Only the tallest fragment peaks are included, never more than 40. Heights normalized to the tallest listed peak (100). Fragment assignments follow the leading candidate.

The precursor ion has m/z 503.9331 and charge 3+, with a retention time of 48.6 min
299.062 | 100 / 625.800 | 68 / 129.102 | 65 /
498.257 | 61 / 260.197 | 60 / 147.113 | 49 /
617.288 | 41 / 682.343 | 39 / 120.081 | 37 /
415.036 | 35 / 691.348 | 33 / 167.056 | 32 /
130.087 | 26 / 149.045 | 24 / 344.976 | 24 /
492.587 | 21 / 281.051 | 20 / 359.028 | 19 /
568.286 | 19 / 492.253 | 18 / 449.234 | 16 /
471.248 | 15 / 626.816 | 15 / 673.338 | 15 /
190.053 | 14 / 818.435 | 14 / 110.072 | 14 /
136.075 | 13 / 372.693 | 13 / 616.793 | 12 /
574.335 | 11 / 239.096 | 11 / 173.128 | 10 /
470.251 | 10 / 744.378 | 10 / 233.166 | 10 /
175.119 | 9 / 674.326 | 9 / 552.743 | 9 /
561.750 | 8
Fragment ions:
- y1+ +K, 147.113
- y2+ +L, 260.197
- y11++, 691.348
- b9++, 568.286
- b10++ +D, 625.800
- b11++ +L, 682.343
- y1-H2O+, 129.102
- y1-NH3+, 130.087
- b10-H2O++, 616.793
- b10-NH3++, 617.288
- b11-H2O++, 673.338
- parent-NH3+++, 498.257
Putative peptide: KEELLKQLDDLK plus a calcium ion in place of two protons (+37.947 Da), site not determined
Estimated probability: 40%
Next best: other, 60%
Observed mass: 1508.777 Da

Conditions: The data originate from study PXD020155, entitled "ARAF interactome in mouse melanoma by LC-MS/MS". The specimen is from Mus musculus. Conditions of this sample: strain: NRAS-mutated mouse melanoma cells; material: cultured melanoma cells; medium: HAM F-12 with 10% fetal bovine serum; extract: anti-ARAF immunoprecipitation, on-bead tryptic digest. Digestion enzyme: trypsin. These are HCD spectra acquired on Q Exactive HF-X.